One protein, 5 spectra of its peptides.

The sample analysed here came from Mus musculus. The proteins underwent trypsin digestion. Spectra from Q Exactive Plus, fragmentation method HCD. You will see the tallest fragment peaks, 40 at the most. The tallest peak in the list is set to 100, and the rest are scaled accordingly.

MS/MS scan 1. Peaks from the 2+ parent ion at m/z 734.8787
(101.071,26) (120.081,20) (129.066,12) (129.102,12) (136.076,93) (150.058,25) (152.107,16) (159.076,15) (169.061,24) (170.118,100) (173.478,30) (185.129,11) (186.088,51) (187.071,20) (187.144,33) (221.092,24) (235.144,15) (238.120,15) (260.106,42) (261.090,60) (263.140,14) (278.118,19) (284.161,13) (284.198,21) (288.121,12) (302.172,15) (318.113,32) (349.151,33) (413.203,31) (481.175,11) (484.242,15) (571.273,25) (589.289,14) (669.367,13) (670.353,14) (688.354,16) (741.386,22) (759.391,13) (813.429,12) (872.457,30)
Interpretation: DATSK[hydroxyisobutyryl]VALVYGQM
Confidence in the match: highly likely, 90%
Interpreted peaks: 101.071 (imm Q) | 136.076 (imm Y) | 150.058 (y1+) | 159.076 (a2+) | 169.061 (b2-H2O+) | 185.129 (internal-AL) | 186.088 (internal-GQ) | 187.071 (b2+) | 221.092 (internal-YG) | 235.144 (internal-VY-CO) | 260.106 (y2-H2O+) | 261.090 (y2-NH3+) | 263.140 (internal-VY) | 278.118 (y2+) | 284.161 (internal-SK[hydroxyisobutyryl]-H2O) | 284.198 (internal-VAL) | 288.121 (b3+) | 302.172 (internal-SK[hydroxyisobutyryl]) | 318.113 (y3-NH3+) | 349.151 (internal-YGQ) | 481.175 (y4-NH3+) | 571.273 (b5-H2O+) | 589.289 (b5+) | 670.353 (b6-H2O+) | 688.354 (b6+) | 741.386 (b7-H2O+) | 759.391 (b7+)

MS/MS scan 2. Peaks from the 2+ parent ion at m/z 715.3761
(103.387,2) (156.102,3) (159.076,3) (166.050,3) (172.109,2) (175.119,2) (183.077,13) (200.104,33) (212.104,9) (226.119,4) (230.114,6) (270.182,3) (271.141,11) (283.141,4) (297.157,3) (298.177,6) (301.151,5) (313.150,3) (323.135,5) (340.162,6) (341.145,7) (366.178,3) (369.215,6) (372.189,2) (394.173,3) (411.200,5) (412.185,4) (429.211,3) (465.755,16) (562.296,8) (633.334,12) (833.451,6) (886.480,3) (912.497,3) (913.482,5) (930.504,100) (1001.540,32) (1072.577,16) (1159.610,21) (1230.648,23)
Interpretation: AQASAAPK[Lactyl]AGTATGR
Confidence in the match: highly likely, 90%
Interpreted peaks: 159.076 (internal-AS) | 172.109 (a2+) | 175.119 (y1+) | 183.077 (b2-NH3+) | 200.104 (b2+) | 212.104 (internal-ASA-H2O) | 230.114 (internal-ASA) | 270.182 (internal-PK[Lactyl]-CO) | 271.141 (b3+) | 298.177 (internal-PK[Lactyl]) | 301.151 (internal-ASAA) | 340.162 (b4-H2O+) | 341.145 (b4-NH3+) | 369.215 (internal-APK[Lactyl]) | 411.200 (b5-H2O+) | 412.185 (b5-NH3+) | 429.211 (b5+) | 465.755 (y9++) | 562.296 (y6+) | 633.334 (y7+) | 833.451 (y8+) | 912.497 (y9-H2O+) | 913.482 (y9-NH3+) | 930.504 (y9+) | 1001.540 (y10+) | 1072.577 (y11+) | 1159.610 (y12+) | 1230.648 (y13+)

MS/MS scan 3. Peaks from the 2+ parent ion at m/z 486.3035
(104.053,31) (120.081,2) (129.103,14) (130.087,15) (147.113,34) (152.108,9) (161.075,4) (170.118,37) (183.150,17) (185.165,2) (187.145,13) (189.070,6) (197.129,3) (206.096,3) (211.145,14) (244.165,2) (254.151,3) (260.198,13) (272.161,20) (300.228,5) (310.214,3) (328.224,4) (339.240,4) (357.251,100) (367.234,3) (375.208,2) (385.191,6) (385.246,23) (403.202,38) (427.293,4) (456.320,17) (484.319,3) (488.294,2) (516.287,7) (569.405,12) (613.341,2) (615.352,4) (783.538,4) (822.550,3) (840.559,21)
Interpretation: MGK[hydroxyisobutyryl]LVPLK
Confidence in the match: highly likely, 90%
Interpreted peaks: 104.053 (imm M) | 129.103 (y1-H2O+) | 130.087 (y1-NH3+) | 147.113 (y1+) | 161.075 (a2+) | 183.150 (internal-PL-CO) | 189.070 (b2+) | 197.129 (internal-VP) | 211.145 (internal-PL) | 244.165 (internal-GK[hydroxyisobutyryl]-CO) | 260.198 (y2+) | 272.161 (internal-GK[hydroxyisobutyryl]) | 300.228 (internal-K[hydroxyisobutyryl]L-CO) | 310.214 (internal-LVP) | 328.224 (internal-K[hydroxyisobutyryl]L) | 339.240 (y3-H2O+) | 357.251 (y3+) | 375.208 (a3+) | 385.191 (b3-H2O+) | 385.246 (internal-GK[hydroxyisobutyryl]L) | 403.202 (b3+) | 427.293 (internal-K[hydroxyisobutyryl]LV) | 456.320 (y4+) | 488.294 (a4+) | 516.287 (b4+) | 569.405 (y5+) | 615.352 (b5+) | 783.538 (y6+) | 840.559 (y7+)

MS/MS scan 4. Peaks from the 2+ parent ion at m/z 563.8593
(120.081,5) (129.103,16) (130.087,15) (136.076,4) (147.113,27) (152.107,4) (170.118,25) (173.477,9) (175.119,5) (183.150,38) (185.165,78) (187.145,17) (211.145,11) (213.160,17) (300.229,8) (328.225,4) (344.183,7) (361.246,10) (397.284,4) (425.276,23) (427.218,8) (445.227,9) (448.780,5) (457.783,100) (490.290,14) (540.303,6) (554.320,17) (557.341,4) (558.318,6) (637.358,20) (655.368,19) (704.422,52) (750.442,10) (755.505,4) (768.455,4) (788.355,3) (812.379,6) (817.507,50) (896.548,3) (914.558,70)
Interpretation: LVPLK[hydroxyisobutyryl]ETIK
Confidence in the match: highly likely, 90%
Interpreted peaks: 129.103 (y1-H2O+) | 130.087 (y1-NH3+) | 147.113 (y1+) | 183.150 (internal-PL-CO) | 185.165 (a2+) | 211.145 (internal-PL) | 213.160 (b2+) | 300.229 (internal-LK[hydroxyisobutyryl]-CO) | 328.225 (internal-LK[hydroxyisobutyryl]) | 344.183 (internal-K[hydroxyisobutyryl]E) | 361.246 (y3+) | 425.276 (internal-PLK[hydroxyisobutyryl]) | 427.218 (internal-K[hydroxyisobutyryl]ET-H2O) | 445.227 (internal-K[hydroxyisobutyryl]ET) | 448.780 (y7-H2O++) | 457.783 (y7++) | 490.290 (y4+) | 554.320 (internal-PLK[hydroxyisobutyryl]E) | 558.318 (internal-LK[hydroxyisobutyryl]ET) | 655.368 (internal-PLK[hydroxyisobutyryl]ET) | 704.422 (y5+) | 768.455 (internal-PLK[hydroxyisobutyryl]ETI) | 817.507 (y6+) | 896.548 (y7-H2O+) | 914.558 (y7+)

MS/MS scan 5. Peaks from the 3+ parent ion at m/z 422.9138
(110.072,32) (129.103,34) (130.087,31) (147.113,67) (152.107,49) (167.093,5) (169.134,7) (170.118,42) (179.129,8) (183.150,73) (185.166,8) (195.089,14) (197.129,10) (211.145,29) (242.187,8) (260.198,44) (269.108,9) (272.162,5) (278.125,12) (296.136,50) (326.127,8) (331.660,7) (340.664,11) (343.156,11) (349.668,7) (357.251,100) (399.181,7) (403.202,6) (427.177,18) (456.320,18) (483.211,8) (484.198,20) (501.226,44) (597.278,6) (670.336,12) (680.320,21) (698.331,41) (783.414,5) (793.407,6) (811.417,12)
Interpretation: TGHMGK[hydroxyisobutyryl]LVPLK
Confidence in the match: highly likely, 90%
Interpreted peaks: 110.072 (imm H) | 129.103 (y1-H2O+) | 130.087 (y1-NH3+) | 147.113 (y1+) | 167.093 (internal-GH-CO) | 169.134 (internal-VP-CO) | 179.129 (y3++) | 183.150 (internal-PL-CO) | 195.089 (internal-GH) | 197.129 (internal-VP) | 211.145 (internal-PL) | 242.187 (y2-H2O+) | 260.198 (y2+) | 269.108 (internal-HM) | 272.162 (internal-GK[hydroxyisobutyryl]) | 278.125 (b3-H2O+) | 296.136 (b3+) | 326.127 (internal-GHM) | 340.664 (b6-H2O++) | 349.668 (b6++) | 357.251 (y3+) | 399.181 (a4+) | 403.202 (internal-MGK[hydroxyisobutyryl]) | 427.177 (b4+) | 456.320 (y4+) | 484.198 (b5+) | 670.336 (a6+) | 680.320 (b6-H2O+) | 698.331 (b6+) | 793.407 (b7-H2O+) | 811.417 (b7+)

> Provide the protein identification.
ATP synthase F(1) complex catalytic subunit beta, mitochondrial (Atp5f1b, P56480).

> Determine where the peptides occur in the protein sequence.
AQASAAPKAGTATGR (48-62), DATSKVALVYGQM (260-272), TGHMGKLVPLK (475-485), MGKLVPLK (478-485), LVPLKETIK (481-489).

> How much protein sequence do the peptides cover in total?
Covered residues: 43/529 (8%).